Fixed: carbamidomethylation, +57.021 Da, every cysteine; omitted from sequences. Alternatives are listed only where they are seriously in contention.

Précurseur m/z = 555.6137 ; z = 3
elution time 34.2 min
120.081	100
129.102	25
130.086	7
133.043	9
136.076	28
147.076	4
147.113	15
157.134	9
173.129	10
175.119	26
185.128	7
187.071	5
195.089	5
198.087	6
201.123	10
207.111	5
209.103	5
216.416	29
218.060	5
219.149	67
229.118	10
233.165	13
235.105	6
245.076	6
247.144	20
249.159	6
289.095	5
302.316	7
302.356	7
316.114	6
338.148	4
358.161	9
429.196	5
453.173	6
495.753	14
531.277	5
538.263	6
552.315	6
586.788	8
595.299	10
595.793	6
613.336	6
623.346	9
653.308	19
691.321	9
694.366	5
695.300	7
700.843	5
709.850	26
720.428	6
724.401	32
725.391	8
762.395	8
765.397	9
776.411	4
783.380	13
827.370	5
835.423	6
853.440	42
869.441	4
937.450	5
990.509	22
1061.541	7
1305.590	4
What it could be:
* VFLDEAHETATYIR 99%
Modified residues: none
Calculated monoisotopic mass: 1663.8206 Da
Matched intensity: 66%
Cleavages seen: 11 of 13
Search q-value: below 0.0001
Neutral mass: 1663.819 Da
Interpreted peaks:
| m/z | ion |
|---|---|
| 175.119 | y1 |
| 552.315 | y4 |
| 623.346 | y5 |
| 724.401 | y6 |
| 853.440 | y7 |
| 990.509 | y8 |
| 495.753 | y8++ |
| 1061.541 | y9 |
| 531.277 | y9++ |
| 595.793 | y10++ |
| 1305.590 | y11 |
| 653.308 | y11++ |
| 709.850 | y12++ |
| 783.380 | y13++ |
| 247.144 | b2 |
| 835.423 | y7-H2O |
| 586.788 | y10-H2O++ |
| 700.843 | y12-H2O++ |
| 219.149 | a2 |
| 201.123 | int. LD-CO |
| 209.103 | int. AH |
| 229.118 | int. LD |
| 245.076 | int. DE |
| 316.114 | int. DEA |
| 338.148 | int. EAH |
| 358.161 | int. LDE |
| 429.196 | int. LDEA |
| 453.173 | int. DEAH |
| 120.081 | Imm-F |
| 136.076 | Imm-Y |

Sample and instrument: Sample source (organism): Giardia duodenalis assemblage B. Recorded for this sample: strain: WBC6; material: trophozoites; genotype: wild type (untransfected); medium: modified TYI-S-33. Digestion enzyme: trypsin. Precursors were fragmented using HCD; instrument: Q Exactive HF.